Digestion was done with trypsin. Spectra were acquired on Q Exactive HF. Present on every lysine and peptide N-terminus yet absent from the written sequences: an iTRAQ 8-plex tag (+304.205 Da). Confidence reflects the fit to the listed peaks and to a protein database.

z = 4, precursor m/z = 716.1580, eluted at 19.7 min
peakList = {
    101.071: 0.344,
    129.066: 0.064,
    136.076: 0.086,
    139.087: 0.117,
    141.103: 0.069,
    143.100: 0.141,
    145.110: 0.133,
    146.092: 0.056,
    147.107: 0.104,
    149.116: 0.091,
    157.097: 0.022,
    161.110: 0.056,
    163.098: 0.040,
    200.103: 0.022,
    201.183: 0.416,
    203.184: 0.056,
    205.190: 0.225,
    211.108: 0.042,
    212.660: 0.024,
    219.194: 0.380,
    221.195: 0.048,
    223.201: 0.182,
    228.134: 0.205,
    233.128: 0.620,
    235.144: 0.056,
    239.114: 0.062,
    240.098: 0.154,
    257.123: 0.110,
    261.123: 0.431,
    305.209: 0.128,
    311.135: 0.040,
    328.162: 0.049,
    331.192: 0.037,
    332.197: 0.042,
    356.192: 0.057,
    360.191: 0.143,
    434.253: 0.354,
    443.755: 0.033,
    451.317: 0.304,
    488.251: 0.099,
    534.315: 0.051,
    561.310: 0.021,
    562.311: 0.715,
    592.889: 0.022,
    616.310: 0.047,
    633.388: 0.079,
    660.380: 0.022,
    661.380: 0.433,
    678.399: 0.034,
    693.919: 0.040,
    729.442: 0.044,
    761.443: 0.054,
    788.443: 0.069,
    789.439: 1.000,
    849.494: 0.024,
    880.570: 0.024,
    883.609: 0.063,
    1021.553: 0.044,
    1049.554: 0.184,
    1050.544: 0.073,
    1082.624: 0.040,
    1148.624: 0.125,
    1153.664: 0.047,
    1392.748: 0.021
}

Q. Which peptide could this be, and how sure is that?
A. EQVQPYVQQASDTTVKK, 99%

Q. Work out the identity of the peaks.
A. {"immonium Q": 101.071, "immonium Y": 136.076, "tag ion": 305.209, "QQA internal": 328.162, "QVQ internal": 356.192, "PYV internal": 360.191, "b1": 434.253, "y1": 451.317, "VQPY internal": 488.251, "a2": 534.315, "b2": 562.311, "y5 2+": 592.889, "PYVQQ internal": 616.310, "a3": 633.388, "b3": 661.380, "y7 2+": 693.919, "y8 2+": 729.442, "a4": 761.443, "b4": 789.439, "y2": 883.609, "a6": 1021.553, "b6": 1049.554, "b7": 1148.624}

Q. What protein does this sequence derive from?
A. Apolipoprotein Eb (A0A3Q1F5C2), residues 180 to 196.

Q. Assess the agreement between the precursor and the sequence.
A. Theoretical m/z 716.1588; mass error -1.2 ppm.

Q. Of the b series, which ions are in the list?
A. b1, b2, b3, b4, b6 and b7.

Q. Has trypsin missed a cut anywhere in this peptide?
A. Number missed: 1, directly after K16.